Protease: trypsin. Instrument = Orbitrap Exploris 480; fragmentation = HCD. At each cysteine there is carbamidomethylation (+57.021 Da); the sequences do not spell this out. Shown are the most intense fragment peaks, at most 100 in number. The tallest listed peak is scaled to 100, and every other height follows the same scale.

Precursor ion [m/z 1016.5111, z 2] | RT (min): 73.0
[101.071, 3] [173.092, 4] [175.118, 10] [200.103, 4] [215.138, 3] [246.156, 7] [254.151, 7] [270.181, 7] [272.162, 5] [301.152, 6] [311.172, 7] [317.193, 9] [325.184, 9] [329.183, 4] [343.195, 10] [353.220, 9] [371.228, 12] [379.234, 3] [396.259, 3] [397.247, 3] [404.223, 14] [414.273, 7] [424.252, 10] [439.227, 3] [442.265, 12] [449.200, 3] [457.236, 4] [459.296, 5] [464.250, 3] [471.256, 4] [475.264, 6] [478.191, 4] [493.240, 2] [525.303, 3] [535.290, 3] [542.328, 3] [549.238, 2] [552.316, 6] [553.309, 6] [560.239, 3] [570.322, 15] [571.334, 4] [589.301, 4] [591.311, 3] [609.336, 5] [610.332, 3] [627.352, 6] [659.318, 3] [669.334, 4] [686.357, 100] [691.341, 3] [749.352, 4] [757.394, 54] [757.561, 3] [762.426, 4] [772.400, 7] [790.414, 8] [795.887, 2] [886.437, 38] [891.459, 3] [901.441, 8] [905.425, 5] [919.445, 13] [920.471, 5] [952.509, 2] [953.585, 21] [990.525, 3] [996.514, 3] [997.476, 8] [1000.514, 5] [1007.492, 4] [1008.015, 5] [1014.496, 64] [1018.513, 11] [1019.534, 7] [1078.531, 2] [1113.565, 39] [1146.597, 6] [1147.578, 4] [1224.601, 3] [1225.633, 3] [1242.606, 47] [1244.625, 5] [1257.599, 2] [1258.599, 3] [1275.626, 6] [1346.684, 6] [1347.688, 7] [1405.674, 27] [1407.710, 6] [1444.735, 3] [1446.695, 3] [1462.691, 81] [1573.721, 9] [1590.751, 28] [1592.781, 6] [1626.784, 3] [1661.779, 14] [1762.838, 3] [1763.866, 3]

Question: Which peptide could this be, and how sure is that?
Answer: VGLTAQGYEVQEAPNASAAR
Confidence: almost certain

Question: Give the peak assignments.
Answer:
686.357: y7
1462.691: y14
1014.496: y10
757.394: y8
1242.606: y12
1113.565: y11
886.437: y9
1590.751: y15
1405.674: y13
570.322: b6
404.223: y4
1661.779: y16
919.445: b9
442.265: b5
371.228: b4
1018.513: b10
424.252: b5-H2O
175.118: y1
343.195: int. GLTA
1573.721: y15-NH3
353.220: b4-H2O
317.193: y3
997.476: y10-NH3
901.441: b9-H2O
790.414: b8
414.273: a5
1347.688: b13 isotope
772.400: b8-H2O
270.181: b3
246.156: y2
254.151: int. GLT-H2O
552.316: b6-H2O
1275.626: b12
627.352: b7
1346.684: b13
1146.597: b11
475.264: y5
301.152: int. TAQ
553.309: b6-NH3
1000.514: b10-H2O
272.162: int. GLT
609.336: b7-H2O
173.092: int. TA
200.103: int. AQ
478.191: int. QGYE
589.301: y6
669.334: y7-NH3
1007.492: precursor-H2O++
990.525: a10
101.071: imm(Q)
542.328: a6
449.200: int. GYEV
215.138: int. LT
1762.838: y17
1224.601: y12-H2O
1258.599: b12-NH3
891.459: a9
610.332: b7-NH3
795.887: y15++
1257.599: b12-H2O

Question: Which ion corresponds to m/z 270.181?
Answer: Ion: b3. m/z: 270.181. Corresponds to the first 3 residues (VGL), charge 1+.